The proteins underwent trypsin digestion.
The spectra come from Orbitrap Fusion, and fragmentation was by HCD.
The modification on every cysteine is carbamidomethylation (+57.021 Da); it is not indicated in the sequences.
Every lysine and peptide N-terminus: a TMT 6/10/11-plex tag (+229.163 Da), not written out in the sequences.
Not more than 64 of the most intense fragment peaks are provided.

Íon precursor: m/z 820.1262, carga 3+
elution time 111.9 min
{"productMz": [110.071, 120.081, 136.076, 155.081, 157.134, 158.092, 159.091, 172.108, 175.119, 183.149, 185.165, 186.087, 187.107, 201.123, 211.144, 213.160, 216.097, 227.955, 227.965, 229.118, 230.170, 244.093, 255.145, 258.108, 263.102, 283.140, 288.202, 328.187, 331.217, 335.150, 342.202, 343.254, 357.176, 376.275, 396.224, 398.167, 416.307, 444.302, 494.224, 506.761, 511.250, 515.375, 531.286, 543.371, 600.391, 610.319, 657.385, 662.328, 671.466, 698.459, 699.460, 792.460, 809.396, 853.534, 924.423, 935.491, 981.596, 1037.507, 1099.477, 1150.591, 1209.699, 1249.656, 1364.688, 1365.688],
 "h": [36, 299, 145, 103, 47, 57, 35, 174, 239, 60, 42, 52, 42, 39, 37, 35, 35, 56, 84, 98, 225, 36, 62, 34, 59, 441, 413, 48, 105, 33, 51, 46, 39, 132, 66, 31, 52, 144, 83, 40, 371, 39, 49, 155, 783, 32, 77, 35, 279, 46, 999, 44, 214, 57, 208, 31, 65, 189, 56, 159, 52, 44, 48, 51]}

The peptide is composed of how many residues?
Number of residues: 20.

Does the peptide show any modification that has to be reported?
No, nothing to report.

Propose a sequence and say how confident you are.
TLVGVPGQLDVLLDFMQDLR [99%]

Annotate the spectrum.
y1 175.12 | y2 288.20 | y4 531.29 | y5 662.33 | y6 809.40 | y7 924.42 | y8 1037.51 | y9 1150.59 | y10 1249.66 | y11 1364.69 | b1 331.22 | b2 444.30 | b3 543.37 | b4 600.39 | b5 699.46 | b7 853.53 | b8 981.60 | b10 1209.70 | y1-NH3 158.09 | a2 416.31 | a3 515.38 | a5 671.47 | internal PG 155.08 | internal LV-CO 185.17 | internal GQ 186.09 | internal LD-CO 201.12 | internal LV 213.16 | internal QD-CO 216.10 | internal LD 229.12 | internal QD 244.09 | internal DF 263.10 | internal PGQ 283.14 | internal LDV 328.19 | internal LLD 342.20 | internal QLD 357.18 | internal PGQL 396.22 | internal PGQLD 511.25 | internal PGQLDV 610.32 | immonium F 120.08 | tag ion 230.17 | y11+i 1365.69

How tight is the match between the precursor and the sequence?
The expected m/z is 820.1241, making the error +2.6 ppm.